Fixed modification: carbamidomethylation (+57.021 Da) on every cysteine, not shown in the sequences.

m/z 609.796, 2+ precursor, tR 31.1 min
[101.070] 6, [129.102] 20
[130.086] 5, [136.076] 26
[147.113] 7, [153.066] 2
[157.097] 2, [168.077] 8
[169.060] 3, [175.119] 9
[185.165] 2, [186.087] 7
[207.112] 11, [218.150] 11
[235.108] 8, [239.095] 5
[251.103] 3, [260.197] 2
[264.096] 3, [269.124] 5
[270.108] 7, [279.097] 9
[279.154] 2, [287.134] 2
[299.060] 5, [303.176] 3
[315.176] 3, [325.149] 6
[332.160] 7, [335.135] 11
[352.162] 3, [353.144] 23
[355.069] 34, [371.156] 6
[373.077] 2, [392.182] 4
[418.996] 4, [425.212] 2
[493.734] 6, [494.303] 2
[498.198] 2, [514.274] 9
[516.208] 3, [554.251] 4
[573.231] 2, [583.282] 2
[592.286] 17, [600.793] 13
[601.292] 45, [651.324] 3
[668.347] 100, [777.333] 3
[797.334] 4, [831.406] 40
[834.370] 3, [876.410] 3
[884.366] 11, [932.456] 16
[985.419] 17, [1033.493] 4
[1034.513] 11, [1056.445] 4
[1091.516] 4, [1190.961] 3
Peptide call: QGTTYGPPNQR 0.99
Share of listed intensity explained: 51% | Cleavages seen: 7 of 10 | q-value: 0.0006 | Protein: Male fertility factor kl3 (kl-3, A8Y5B7) | Taxon: Drosophila melanogaster
Peaks accounted for:
[101.070] 6 = a1+, [129.102] 20 = unassigned
[130.086] 5 = unassigned, [136.076] 26 = imm(Y)
[147.113] 7 = unassigned, [153.066] 2 = unassigned
[157.097] 2 = unassigned, [168.077] 8 = b2-H2O+
[169.060] 3 = b2-NH3+, [175.119] 9 = y1+
[185.165] 2 = unassigned, [186.087] 7 = b2+
[207.112] 11 = unassigned, [218.150] 11 = unassigned
[235.108] 8 = unassigned, [239.095] 5 = unassigned
[251.103] 3 = unassigned, [260.197] 2 = unassigned
[264.096] 3 = unassigned, [269.124] 5 = b3-H2O+
[270.108] 7 = b3-NH3+, [279.097] 9 = unassigned
[279.154] 2 = unassigned, [287.134] 2 = b3+
[299.060] 5 = unassigned, [303.176] 3 = y2+
[315.176] 3 = unassigned, [325.149] 6 = unassigned
[332.160] 7 = unassigned, [335.135] 11 = unassigned
[352.162] 3 = unassigned, [353.144] 23 = unassigned
[355.069] 34 = unassigned, [371.156] 6 = b4-NH3+
[373.077] 2 = unassigned, [392.182] 4 = unassigned
[418.996] 4 = unassigned, [425.212] 2 = unassigned
[493.734] 6 = unassigned, [494.303] 2 = unassigned
[498.198] 2 = unassigned, [514.274] 9 = y4+
[516.208] 3 = unassigned, [554.251] 4 = unassigned
[573.231] 2 = unassigned, [583.282] 2 = unassigned
[592.286] 17 = unassigned, [600.793] 13 = precursor-H2O++
[601.292] 45 = precursor-NH3++, [651.324] 3 = y6-NH3+
[668.347] 100 = y6+, [777.333] 3 = unassigned
[797.334] 4 = unassigned, [831.406] 40 = y7+
[834.370] 3 = unassigned, [876.410] 3 = unassigned
[884.366] 11 = unassigned, [932.456] 16 = y8+
[985.419] 17 = unassigned, [1033.493] 4 = y9+
[1034.513] 11 = unassigned, [1056.445] 4 = unassigned
[1091.516] 4 = unassigned, [1190.961] 3 = unassigned

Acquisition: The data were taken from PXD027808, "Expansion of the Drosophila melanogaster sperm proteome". Species: Drosophila melanogaster. Experimental condition: strain: w1118; material: sperm from seminal vesicles; time: 7 days old; medium: cornmeal medium. Proteolysis: trypsin. Spectra were acquired on Q Exactive.